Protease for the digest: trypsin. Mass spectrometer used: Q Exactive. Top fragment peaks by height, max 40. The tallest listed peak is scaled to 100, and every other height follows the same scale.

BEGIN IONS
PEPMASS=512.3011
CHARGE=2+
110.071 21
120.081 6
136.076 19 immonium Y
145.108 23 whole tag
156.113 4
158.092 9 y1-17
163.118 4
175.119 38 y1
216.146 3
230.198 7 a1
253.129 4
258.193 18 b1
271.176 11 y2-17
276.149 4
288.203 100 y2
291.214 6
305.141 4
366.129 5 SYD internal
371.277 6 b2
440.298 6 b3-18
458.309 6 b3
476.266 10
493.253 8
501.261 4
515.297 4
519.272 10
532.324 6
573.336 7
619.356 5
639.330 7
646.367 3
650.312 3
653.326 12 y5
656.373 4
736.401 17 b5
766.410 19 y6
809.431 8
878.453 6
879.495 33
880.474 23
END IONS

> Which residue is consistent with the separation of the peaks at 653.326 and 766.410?
The match is leucine or isoleucine (L/I): gap 113.084, residue mass 113.084.

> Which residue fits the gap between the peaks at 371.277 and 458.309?
Taking the difference yields 87.032, in agreement with serine (S), residue mass 87.032.

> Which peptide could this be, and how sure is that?
[+144.1021]-LISYDLR
Certainty: near certain
Alternative assignments: none